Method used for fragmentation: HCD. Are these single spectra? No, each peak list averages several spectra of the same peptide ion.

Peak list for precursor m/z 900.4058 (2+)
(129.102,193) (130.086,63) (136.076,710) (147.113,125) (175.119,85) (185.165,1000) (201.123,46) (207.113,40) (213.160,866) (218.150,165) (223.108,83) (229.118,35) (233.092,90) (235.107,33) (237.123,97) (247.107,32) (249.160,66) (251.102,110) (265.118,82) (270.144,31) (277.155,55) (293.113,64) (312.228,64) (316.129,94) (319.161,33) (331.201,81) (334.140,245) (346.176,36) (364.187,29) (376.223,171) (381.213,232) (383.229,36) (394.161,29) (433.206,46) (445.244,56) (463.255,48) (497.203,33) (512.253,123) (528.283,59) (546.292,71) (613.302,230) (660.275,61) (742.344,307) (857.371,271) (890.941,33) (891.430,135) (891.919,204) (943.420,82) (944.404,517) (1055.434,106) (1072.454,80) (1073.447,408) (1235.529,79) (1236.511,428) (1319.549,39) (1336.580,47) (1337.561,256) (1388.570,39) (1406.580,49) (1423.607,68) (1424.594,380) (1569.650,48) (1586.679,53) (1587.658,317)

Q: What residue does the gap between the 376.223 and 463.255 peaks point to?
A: The step is 87.032; serine (S) has residue mass 87.032 and matches it.

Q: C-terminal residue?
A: Lysine, K.

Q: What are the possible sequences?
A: VIYSTYESN(+0.98)ETMYAK - 0.99

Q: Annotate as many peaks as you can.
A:
y1-H2O	129.102
y1-NH3	130.086
imm Y	136.076
y1	147.113
a2	185.165
y2-NH3	201.123
YA-CO internal	207.113
b2	213.160
y2	218.150
YS-CO internal	223.108
TM internal	233.092
YA internal	235.107
TY-CO internal	237.123
TY-H2O internal	247.107
IY-CO internal	249.160
YS internal	251.102
TY internal	265.118
IY internal	277.155
YE internal	293.113
y3-NH3	364.187
b3	376.223
y3	381.213
TYE internal	394.161
b4-H2O	445.244
b4	463.255
y4	512.253
b5-H2O	546.292
y5	613.302
y11-H2O++	660.275
y6	742.344
y7	857.371
y8	944.404
y9-H2O	1055.434
y9	1073.447
y10	1236.511
y11-H2O	1319.549
y11	1337.561
y12-H2O	1406.580
y12	1424.594
y13-H2O	1569.650
y13	1587.658